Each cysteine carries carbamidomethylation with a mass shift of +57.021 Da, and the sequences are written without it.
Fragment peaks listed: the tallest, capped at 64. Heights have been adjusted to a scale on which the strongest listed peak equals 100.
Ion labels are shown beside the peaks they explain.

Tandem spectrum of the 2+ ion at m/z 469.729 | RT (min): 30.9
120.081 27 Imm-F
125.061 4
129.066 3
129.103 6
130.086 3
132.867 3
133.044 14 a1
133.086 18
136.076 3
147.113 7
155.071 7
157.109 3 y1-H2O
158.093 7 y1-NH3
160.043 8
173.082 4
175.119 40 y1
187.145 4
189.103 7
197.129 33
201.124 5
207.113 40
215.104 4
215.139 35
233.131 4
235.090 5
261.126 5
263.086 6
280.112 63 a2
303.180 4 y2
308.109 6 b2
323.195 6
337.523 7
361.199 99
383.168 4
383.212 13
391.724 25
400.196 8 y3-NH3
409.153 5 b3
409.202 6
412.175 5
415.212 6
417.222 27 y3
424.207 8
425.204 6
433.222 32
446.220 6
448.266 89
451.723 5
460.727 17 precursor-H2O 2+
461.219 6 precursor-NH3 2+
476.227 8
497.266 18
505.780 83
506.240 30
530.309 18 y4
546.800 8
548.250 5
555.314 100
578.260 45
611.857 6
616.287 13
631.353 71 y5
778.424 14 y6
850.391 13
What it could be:
#1 CFTLNQR, almost certain
Formula: C39H63N13O12S
Matched intensity: 28%
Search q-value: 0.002
Specificity: one end was not made by the enzyme

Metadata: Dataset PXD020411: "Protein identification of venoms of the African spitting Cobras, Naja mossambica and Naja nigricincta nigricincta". The study's record names Naja mossambica and Naja nigricincta nigricincta. Recorded for this sample: material: venom; extract: unstained SDS-PAGE, in-gel trypsin digestion; method: DDA re-run with precursor exclusion list. Enzymatic digestion was performed using trypsin.